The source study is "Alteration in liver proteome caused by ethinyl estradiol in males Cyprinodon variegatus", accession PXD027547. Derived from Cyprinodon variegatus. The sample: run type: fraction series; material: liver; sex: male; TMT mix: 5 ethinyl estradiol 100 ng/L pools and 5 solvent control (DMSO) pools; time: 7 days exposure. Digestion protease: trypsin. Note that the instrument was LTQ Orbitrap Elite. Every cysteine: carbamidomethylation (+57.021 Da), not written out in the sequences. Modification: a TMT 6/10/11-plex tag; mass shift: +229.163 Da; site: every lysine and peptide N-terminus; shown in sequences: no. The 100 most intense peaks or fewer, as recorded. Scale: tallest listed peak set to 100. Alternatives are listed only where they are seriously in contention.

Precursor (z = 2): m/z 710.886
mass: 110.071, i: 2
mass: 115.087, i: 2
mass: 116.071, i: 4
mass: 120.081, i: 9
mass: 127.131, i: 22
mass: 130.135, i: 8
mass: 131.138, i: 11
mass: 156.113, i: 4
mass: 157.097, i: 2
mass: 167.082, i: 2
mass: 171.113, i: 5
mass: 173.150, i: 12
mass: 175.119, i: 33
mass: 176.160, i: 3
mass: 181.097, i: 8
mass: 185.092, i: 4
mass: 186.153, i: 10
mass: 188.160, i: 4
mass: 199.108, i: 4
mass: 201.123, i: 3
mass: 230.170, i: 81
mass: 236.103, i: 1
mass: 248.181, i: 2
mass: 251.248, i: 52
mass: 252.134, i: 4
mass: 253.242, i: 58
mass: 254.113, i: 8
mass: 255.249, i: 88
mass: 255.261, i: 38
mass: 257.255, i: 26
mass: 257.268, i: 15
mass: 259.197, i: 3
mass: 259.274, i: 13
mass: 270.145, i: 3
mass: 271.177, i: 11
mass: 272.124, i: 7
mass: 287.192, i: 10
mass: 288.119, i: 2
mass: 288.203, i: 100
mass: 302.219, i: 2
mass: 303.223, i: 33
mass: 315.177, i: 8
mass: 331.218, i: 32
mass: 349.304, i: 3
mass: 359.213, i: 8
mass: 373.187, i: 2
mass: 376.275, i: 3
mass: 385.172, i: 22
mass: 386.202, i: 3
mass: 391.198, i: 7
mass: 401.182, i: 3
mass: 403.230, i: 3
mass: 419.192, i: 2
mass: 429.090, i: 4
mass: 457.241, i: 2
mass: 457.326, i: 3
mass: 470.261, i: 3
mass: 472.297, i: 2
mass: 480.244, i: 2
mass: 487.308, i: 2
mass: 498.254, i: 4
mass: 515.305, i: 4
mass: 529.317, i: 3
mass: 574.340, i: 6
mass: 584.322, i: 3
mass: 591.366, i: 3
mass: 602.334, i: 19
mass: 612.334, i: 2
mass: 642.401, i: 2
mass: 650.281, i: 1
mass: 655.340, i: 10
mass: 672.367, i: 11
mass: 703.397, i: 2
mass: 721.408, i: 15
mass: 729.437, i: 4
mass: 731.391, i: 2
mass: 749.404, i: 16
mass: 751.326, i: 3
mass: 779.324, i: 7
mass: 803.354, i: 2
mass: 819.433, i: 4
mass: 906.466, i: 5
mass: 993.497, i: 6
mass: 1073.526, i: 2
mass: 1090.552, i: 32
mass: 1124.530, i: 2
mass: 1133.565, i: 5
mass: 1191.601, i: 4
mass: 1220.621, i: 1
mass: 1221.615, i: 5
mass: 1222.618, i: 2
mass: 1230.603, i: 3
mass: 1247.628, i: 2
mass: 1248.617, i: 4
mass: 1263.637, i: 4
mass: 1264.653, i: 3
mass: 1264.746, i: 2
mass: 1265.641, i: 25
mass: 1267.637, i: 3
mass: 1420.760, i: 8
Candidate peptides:
- TPSSFPTADLR	99%
Modifications: only the fixed ones
Formula: C60[13C]4H102N15[15N]O20
Monoisotopic mass: 1419.7561 Da
Matched intensity: 52%
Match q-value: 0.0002
Precursor neutral mass: 1419.757 Da
Order not shown by the fragments: P6-A8
Peak labels:
ion	m/z
y2	288.20
intact tag	230.17
a1	303.22
y1	175.12
y10	1090.55
b1	331.22
internal-PTAD	385.17
tag reporter	127.13
b4	602.33
b5	749.40
a5	721.41
y6	672.37
tag reporter	131.14
y2-17	271.18
y6-17	655.34
Imm-F	120.08
prec	1420.76
tag reporter	130.14
internal-PSS-18	254.11
internal-PSS	272.12
a4	574.34
y9	993.50
b9	1133.57
y8	906.47
b3	515.31
y7	819.43
internal-PTA-18	252.13
internal-PTADL	498.25
b4-18	584.32
internal-PTA	270.15
y3-17	386.20
y3	403.23
b5-18	731.39
internal-PSSF	419.19
y10-17	1073.53
internal-TAD	288.12
a3	487.31
y4-17	457.24